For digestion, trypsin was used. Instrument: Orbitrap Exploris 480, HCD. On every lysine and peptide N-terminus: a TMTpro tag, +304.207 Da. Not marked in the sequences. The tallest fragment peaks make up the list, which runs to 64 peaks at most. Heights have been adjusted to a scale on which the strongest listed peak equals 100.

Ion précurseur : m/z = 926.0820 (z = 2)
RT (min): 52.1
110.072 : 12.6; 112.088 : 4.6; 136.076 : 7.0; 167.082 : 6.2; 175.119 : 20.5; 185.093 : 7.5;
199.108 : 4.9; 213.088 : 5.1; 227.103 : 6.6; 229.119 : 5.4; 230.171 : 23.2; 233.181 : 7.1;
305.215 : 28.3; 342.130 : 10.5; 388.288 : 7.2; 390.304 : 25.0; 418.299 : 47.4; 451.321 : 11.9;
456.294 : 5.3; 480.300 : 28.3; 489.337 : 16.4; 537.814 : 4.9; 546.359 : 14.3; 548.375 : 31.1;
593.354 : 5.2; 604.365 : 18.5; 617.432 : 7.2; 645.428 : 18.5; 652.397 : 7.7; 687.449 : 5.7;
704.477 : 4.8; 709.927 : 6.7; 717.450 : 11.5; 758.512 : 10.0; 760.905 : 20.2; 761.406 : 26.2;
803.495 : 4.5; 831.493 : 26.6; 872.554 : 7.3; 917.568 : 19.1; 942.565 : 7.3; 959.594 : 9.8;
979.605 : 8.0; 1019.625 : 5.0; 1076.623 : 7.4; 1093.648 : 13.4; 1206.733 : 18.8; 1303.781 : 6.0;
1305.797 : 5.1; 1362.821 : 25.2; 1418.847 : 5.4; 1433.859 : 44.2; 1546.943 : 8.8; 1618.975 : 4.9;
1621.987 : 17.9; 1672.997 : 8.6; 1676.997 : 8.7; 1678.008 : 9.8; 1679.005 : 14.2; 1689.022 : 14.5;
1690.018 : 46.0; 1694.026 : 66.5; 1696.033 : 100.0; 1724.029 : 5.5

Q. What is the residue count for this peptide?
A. Its length is 11 residues.

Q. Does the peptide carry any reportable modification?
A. No, none.

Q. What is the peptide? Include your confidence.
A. LAGVINFQRPK - firm, 99%

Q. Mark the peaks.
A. 418.299: b(1) | 1433.859: y(10) | 548.375: y(2) | 305.215: intact tag | 1362.821: y(9) | 390.304: a(1) | 917.568: prec-NH3++ | 1206.733: y(7) | 645.428: b(4) | 489.337: b(2) | 546.359: b(3) | 1093.648: y(6) | 451.321: y(1) | 758.512: b(5) | 979.605: y(5) | 652.397: b(9)++ | 1076.623: y(6)-NH3 | 872.554: b(6) | 617.432: a(4) | 1303.781: b(9) | 687.449: y(3)-NH3 | 1305.797: y(8) | 1019.625: b(7) | 704.477: y(3) | 112.088: R-NH3 immonium

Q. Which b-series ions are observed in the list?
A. b1, b2, b3, b4, b5, b6, b7 and b9.

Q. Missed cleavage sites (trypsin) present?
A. Zero missed sites.

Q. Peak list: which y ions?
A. y1, y2, y3, y5, y6, y7, y8, y9 and y10.